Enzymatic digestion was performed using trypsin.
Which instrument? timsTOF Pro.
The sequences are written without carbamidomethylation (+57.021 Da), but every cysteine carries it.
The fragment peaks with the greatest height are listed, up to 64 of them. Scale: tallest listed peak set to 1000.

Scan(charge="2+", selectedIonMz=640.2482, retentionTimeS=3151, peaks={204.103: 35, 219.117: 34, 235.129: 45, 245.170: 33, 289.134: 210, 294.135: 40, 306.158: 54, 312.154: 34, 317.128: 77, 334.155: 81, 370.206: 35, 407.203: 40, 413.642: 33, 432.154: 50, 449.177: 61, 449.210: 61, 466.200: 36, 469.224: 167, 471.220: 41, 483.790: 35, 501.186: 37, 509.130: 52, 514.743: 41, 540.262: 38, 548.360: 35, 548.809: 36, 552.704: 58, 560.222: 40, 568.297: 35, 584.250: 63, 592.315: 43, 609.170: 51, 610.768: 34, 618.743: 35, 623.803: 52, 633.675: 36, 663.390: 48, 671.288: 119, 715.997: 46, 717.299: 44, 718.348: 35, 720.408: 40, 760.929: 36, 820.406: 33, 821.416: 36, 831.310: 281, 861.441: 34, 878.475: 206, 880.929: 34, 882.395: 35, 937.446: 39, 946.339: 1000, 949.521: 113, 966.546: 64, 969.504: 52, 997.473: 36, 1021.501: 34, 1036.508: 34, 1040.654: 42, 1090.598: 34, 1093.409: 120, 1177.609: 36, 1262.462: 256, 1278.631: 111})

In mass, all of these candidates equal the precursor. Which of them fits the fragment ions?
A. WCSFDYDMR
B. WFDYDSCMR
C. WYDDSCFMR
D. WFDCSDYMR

It is D, WFDCSDYMR. For the b and y ions, the match counts are 3 for A, 6 for B, 2 for C and 9 for D.

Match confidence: 0.99
Peak annotations: 289.134: y2-NH3; 306.158: y2; 334.155: b2; 449.177: b3; 469.224: y3; 584.250: y4; 671.288: y5; 831.310: y6; 946.339: y7; 1093.409: y8